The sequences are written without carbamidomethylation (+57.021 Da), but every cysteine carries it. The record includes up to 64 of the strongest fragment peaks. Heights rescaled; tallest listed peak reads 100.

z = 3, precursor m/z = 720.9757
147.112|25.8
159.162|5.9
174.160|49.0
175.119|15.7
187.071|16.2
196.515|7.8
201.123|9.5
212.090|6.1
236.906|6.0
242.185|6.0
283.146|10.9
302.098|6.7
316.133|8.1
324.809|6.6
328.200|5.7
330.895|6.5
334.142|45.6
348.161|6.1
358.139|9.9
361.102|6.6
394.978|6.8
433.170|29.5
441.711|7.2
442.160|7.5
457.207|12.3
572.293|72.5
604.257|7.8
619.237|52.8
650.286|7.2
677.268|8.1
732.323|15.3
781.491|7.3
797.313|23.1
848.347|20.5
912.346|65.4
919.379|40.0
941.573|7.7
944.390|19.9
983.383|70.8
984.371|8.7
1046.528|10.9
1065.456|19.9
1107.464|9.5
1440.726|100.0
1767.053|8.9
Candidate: VSM[Oxidation]IPGYDGEIADEDM[Oxidation]CVK, 90%
Modified residues: oxidation on M3 and oxidation on M16; Elemental formula: C89H141N21O35S3; Calculated mass: 2159.9061 Da; Precursor mass error: -0.4 ppm; Bonds covered: 6 of 18; Source protein: Propionyl-CoA carboxylase alpha chain, mitochondrial (pcca-1, Q19842); Residues: 175-193; Observed mass: 2159.905 Da
Fragment matches:
* 147.112 = y1+
* 302.098 = DGE internal
* 316.133 = b3-H2O+
* 334.142 = b3+
* 348.161 = SM[Oxidation]I internal
* 433.170 = PGYD internal
* 604.257 = y10-H2O++
* 619.237 = PGYDGE internal
* 797.313 = y6+
* 848.347 = y7-CH4SO+
* 912.346 = y7+
* 919.379 = y8-CH4SO+
* 983.383 = y8+
* 1065.456 = b10+

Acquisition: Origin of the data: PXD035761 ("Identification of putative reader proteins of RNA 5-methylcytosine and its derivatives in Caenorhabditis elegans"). organism=Caenorhabditis elegans. Recorded for this sample: material: whole worm lysate, RNA bait pulldown; time: gravid adult; medium: NGM plates with E. coli HB101. The enzyme used for digestion was trypsin. MS used: Q Exactive. Processing: isotope clusters collapsed and converted to charge 1; other peaks left as measured.